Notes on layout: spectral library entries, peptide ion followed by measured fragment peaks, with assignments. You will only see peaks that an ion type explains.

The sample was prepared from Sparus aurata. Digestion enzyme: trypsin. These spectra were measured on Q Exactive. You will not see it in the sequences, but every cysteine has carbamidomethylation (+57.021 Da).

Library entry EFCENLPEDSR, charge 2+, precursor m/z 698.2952
102.055 10 a1
120.080 44 immonium F
133.042 49 immonium C(cam)
175.118 12 y1
227.102 3 int. PE
228.133 5 int. NL
249.122 34 a2
259.106 9 b2-H2O
262.084 6 int. CE-CO
262.150 50 y2
277.117 15 b2
290.079 15 int. CE
342.126 4 int. PED
377.176 9 y3
386.111 3 int. CEN-H2O
404.121 16 int. CEN
419.136 22 b3-H2O
437.146 6 b3
506.218 5 y4
517.205 4 int. CENL
548.178 4 b4-H2O
585.259 3 y5-H2O
586.242 5 y5-NH3
603.270 100 y5
716.353 16 y6
775.301 6 b6-H2O
813.371 4 y7-NH3
830.395 24 y7
941.423 4 y8-H2O
959.437 18 y8
1119.466 11 y9
Conf.: 0.99

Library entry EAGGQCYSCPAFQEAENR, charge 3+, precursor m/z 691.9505
169.096 30 int. PA
175.118 36 y1
183.075 13 b2-H2O
186.086 14 int. GQ
243.107 21 int. GGQ
272.133 13 y2-NH3
276.132 15 int. FQ
289.160 27 y2
418.203 13 y3
425.175 22 b5-H2O
444.218 16 int. PAFQ
489.238 55 y4
531.252 27 y9^2
585.206 19 b6-H2O
603.215 15 b6
618.279 73 y5
728.327 12 y6-H2O
729.312 28 y6-NH3
746.338 83 y6
766.279 13 b7
893.406 100 y7
964.446 26 y8
1013.341 21 b9
1061.495 80 y9
Conf.: 0.99

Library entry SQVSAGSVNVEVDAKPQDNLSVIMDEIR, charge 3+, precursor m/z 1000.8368
214.117 7 int. VN
216.097 100 b2
226.118 5 int. PQ
228.133 3 int. QV
229.117 3 int. VE
288.202 9 y2
297.154 5 b3-H2O
298.138 3 b3-NH3
315.165 22 b3
343.160 6 int. NVE
384.186 12 b4-H2O
402.196 7 b4
417.244 11 y3
442.226 4 int. VNVE
455.223 4 b5-H2O
532.270 3 y4
568.271 3 int. PQDNL
663.309 7 y5
698.345 3 b8-H2O
765.380 7 y13^2
765.881 10 y13^2 M+1
776.393 9 y6
829.427 6 y14^2
864.945 5 y15^2
865.448 7 y15^2 M+1
875.466 4 y7
922.462 5 y16^2
962.492 12 y8
971.993 6 y17^2
1019.992 3 b20^2
1036.515 8 y18^2
1075.574 3 y9
1086.047 6 y19^2
1143.069 16 y20^2
1189.619 16 y10
1192.609 9 y21^2
1236.119 9 y22^2
1256.121 3 y23-NH3^2
1264.631 25 y23^2
1300.147 12 y24^2
1304.644 6 y11
1335.162 4 y25-NH3^2
1343.664 31 y25^2
1393.199 12 y26^2
1529.755 73 y13
1657.849 7 y14
1728.884 12 y15
1843.913 8 y16
1942.971 3 y17
2072.014 3 y18
Conf.: 0.99

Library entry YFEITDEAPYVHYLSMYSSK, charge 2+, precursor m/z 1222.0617
197.128 10 int. IT-H2O
201.122 8 int. LS
215.139 19 int. IT
234.144 18 y2
243.133 10 int. EI
277.118 27 int. FE
283.143 91 a2
311.138 76 b2
316.113 11 int. DEA
321.176 19 y3
412.185 10 a3
417.161 14 int. TDEA
440.181 92 b3
459.209 8 int. EITD
484.239 17 y4
497.250 8 int. PYVH
553.266 13 b4
615.282 11 y5
654.313 8 b5
660.314 11 int. PYVHY
702.310 30 y6
737.854 12 y12^2
751.329 8 b6-H2O
815.397 21 y7
945.934 12 y16^2
969.415 8 b8
978.456 29 y8
1115.517 45 y9
1214.585 13 y10
1377.642 9 y11
1456.691 8 y12-H2O
1457.691 9 y12-NH3
1474.697 100 y12
1545.736 39 y13
1628.711 9 b13
1674.771 17 y14
1789.809 17 y15
1790.799 24 y15 M+1
1890.848 41 y16
Conf.: 0.99

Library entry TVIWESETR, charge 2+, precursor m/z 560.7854
84.044 6 immonium E-H2O
86.097 100 immonium L/I
102.055 5 immonium E
159.091 3 immonium W
173.128 27 a2
175.118 9 y1
185.164 5 int. VI-CO
189.086 3 int. ES-CO
199.070 3 int. ES-H2O
201.122 20 b2
213.158 2 int. VI
217.081 6 int. ES
272.174 2 int. IW-CO
276.166 4 y2
300.168 3 int. IW
492.239 6 y4
621.280 10 y5
807.358 17 y6
920.440 11 y7
Conf.: 0.99